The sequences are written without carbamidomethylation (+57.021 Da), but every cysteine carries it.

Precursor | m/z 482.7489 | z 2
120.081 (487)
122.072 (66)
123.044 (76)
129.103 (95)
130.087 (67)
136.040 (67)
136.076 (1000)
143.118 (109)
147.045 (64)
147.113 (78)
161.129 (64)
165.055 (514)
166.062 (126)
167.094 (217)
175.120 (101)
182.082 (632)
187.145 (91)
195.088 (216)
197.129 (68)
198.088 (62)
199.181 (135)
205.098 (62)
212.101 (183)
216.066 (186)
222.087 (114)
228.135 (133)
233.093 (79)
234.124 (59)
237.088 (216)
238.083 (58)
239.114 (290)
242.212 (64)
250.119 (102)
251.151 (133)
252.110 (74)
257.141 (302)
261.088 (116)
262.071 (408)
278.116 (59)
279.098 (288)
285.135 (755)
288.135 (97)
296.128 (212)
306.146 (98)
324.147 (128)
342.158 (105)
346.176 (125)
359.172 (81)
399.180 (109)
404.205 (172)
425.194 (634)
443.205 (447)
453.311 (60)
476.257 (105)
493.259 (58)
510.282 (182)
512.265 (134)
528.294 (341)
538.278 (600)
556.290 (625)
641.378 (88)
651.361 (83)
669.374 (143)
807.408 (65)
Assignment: HFGTILNY (99%)
PTMs: none
Elemental formula: C46H65N11O12
Calculated mass: 963.4814 Da
Precursor mass error: +1.9 ppm
Explained intensity: 58%
Bond coverage: 6 of 7
Termini: one end was not made by the enzyme
Residues the ladder does not order: H1-F2
Peaks accounted for: Y immonium at 136.076; b2 at 285.135; b4-18 at 425.194; y1 at 182.082; b5 at 556.290; b5-18 at 538.278; F immonium at 120.081; b4 at 443.205; a5 at 528.294; a2 at 257.141; y2-17 at 279.098; y2 at 296.128; b6 at 669.374; int(LN) at 228.135; b3-18 at 324.147; b3 at 342.158; int(FGT) at 306.146; int(FGT-18) at 288.135; a6 at 641.378; b6-18 at 651.361; int(FG) at 205.098; y2-18 at 278.116

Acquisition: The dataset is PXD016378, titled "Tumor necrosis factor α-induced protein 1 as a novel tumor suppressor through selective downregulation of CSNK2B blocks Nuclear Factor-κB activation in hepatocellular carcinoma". Source species: Homo sapiens. Experimental condition: strain: MHCC97H; material: cells; genotype: overexpression of Myc-tagged TNFAIP1; treatment: anti-Myc co-immunoprecipitation; extract: anti-Myc pull-down, in-gel tryptic digest. For digestion, trypsin was used. Measured on Q Exactive HF-X (HCD).